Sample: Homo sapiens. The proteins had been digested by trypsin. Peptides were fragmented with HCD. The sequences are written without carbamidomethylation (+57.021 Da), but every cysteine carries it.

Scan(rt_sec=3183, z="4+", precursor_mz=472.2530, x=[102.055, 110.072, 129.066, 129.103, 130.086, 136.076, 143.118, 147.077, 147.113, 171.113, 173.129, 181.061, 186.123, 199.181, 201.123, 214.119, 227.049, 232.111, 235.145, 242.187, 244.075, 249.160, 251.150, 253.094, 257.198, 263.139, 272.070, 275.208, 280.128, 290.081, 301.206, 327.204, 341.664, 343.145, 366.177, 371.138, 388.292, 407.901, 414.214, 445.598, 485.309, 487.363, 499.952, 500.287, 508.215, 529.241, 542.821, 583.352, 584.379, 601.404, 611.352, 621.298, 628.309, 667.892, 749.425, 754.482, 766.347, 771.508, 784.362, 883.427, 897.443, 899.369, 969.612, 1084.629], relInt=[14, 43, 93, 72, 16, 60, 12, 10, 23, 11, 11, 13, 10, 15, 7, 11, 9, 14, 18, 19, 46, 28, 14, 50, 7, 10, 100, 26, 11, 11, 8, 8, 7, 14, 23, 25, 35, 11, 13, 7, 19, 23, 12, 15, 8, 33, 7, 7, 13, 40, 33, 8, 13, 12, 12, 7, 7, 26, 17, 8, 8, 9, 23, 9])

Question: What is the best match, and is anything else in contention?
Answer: ECVYIHDPTGLNVLKK
P(correct): 99%

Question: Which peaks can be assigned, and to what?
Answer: 102.055 [a1] | 110.072 [H immonium] | 129.103 [y1-18] | 130.086 [y1-17] | 136.076 [Y immonium] | 143.118 [internal GL-28] | 147.113 [y1] | 171.113 [internal GL] | 186.123 [internal NV-28] | 214.119 [internal NV] | 235.145 [internal VY-28] | 242.187 [internal LK] | 251.150 [internal IH] | 253.094 [internal HD] | 257.198 [y2-18] | 263.139 [internal VY] | 272.070 [b2-18] | 275.208 [y2] | 290.081 [b2] | 301.206 [y5^2] | 327.204 [internal LNV] | 366.177 [internal IHD] | 371.138 [b3-18] | 388.292 [y3] | 407.901 [y11^3] | 414.214 [internal YIH] | 445.598 [y12^3] | 485.309 [y9^2] | 487.363 [y4] | 499.952 [y13^3] | 500.287 [y13^3 M+1] | 529.241 [internal YIHD] | 542.821 [y10^2] | 584.379 [y5-17] | 601.404 [y5] | 611.352 [y11^2] | 667.892 [y12^2] | 749.425 [y13^2] | 754.482 [y7-17] | 771.508 [y7] | 899.369 [b7-18] | 969.612 [y9] | 1084.629 [y10]

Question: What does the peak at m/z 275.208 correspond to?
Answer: It is y2 at m/z 275.208: the last 2 residues (KK), charge 1+.

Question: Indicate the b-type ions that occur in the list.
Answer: b2.